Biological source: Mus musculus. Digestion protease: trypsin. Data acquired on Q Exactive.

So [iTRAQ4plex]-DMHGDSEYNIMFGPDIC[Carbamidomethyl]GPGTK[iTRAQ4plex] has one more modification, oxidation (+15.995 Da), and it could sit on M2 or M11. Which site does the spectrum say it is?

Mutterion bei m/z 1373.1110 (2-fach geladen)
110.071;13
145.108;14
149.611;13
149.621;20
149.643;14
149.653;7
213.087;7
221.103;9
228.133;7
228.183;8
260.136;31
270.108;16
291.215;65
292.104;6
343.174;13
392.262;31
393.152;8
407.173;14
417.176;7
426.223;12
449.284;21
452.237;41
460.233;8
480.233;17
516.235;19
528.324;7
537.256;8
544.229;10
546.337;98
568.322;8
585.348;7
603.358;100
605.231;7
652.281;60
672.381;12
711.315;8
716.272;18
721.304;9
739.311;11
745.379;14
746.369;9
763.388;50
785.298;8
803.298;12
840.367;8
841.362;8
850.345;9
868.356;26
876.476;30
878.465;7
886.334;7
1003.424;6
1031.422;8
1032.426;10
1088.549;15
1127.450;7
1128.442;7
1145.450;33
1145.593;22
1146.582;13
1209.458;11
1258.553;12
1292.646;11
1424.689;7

The answer is M2, corresponding to [iTRAQ4plex]-DM[Oxidation]HGDSEYNIMFGPDIC[Carbamidomethyl]GPGTK[iTRAQ4plex]. For b2 at 407.173, b5 at 716.272 and b9 at 1209.458, M2 gives a match and placement on M11 gives none.

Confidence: 0.99
Fragment annotation: 291.215 (y1) | 392.262 (y2) | 449.284 (y3) | 546.337 (y4) | 603.358 (y5) | 763.388 (y6) | 876.476 (y7) | 1088.549 (y9) | 1292.646 (y11) | 260.136 (b1) | 407.173 (b2) | 544.229 (b3) | 716.272 (b5) | 1209.458 (b9) | 528.324 (y4-18) | 585.348 (y5-18) | 745.379 (y6-18) | 746.369 (y6-17) | 343.174 (b2-64) | 480.233 (b3-64) | 537.256 (b4-64) | 652.281 (b5-64) | 739.311 (b6-64) | 785.298 (b6-18) | 868.356 (b7-64) | 1031.422 (b8-64) | 1258.553 (b10-64) | 516.235 (a3) | 213.087 (internal PD) | 228.133 (internal NI) | 270.108 (internal GPD) | 417.176 (internal FGPD) | 110.071 (imm. H) | 145.108 (whole tag) | 1032.426 (b8-64 M+1)